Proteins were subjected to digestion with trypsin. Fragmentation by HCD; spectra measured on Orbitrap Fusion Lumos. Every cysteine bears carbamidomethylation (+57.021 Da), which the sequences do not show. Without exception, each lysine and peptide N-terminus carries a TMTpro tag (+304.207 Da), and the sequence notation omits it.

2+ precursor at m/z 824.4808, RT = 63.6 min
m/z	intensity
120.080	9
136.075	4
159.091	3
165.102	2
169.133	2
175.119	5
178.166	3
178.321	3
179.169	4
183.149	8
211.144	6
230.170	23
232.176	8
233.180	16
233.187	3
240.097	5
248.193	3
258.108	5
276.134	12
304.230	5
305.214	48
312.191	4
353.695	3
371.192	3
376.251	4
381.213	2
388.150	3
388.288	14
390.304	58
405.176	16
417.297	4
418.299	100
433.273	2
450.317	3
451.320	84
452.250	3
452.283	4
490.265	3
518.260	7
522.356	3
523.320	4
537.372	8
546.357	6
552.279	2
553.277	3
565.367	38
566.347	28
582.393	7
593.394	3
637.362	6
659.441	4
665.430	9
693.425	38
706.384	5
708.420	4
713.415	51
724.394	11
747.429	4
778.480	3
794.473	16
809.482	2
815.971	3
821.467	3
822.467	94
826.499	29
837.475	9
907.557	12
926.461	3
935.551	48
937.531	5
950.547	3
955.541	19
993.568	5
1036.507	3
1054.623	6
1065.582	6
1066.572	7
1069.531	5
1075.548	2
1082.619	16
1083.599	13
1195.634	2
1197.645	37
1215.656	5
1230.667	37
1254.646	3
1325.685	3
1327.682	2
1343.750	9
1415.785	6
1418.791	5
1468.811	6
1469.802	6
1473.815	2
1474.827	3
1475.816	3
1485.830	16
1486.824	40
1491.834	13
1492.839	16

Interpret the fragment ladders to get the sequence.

The neutral mass is 1646.947 Da for the 2+ precursor at m/z 824.4808.

From the C-terminus, the y series, with water plus one proton (19.018) as its origin:
y1 451.320: +432.302 = K(+304.21)
y2 566.347: +115.027 = D
y3 713.415: +147.068 = F
y4 826.499: +113.084 = L/I
y5 955.541: +129.042 = E
y6 1083.599: +128.058 = Q
y7 1230.667: +147.068 = F
The whole peptide (MH+) lies 417.29 above the last y ion, matching L/I with the terminal +304.21

From a start of one proton (1.007), the b ions read from the N-terminal end:
b1 418.299: +417.292 = L/I with the terminal +304.21
b2 565.367: +147.068 = F
b3 693.425: +128.058 = Q
b4 822.467: +129.042 = E
b5 935.551: +113.084 = L/I
b6 1082.619: +147.068 = F
b7 1197.645: +115.026 = D
From the last b ion to the whole peptide (MH+ - H2O): 432.30 = K(+304.21)

The matched sequence, IFQEIFDK, has a theoretical mass of 1646.953 Da. The steps do not tell L from I, so the letters chosen there are not shown by the ladders.

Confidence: near certain
Peak assignments:
120.080 → Imm-F
240.097 → internal QE-H2O
258.108 → internal QE
276.134 → internal FQ
305.214 → tag ion
371.192 → internal QEI
390.304 → a1
405.176 → internal FQE
418.299 → b1
451.320 → y1
518.260 → internal FQEI
537.372 → a2
565.367 → b2
566.347 → y2
665.430 → a3
693.425 → b3
713.415 → y3
794.473 → a4
815.971 → p-NH3++
822.467 → b4
826.499 → y4
907.557 → a5
935.551 → b5
937.531 → y5-H2O
955.541 → y5
1054.623 → a6
1066.572 → y6-NH3
1082.619 → b6
1083.599 → y6
1197.645 → b7
1230.667 → y7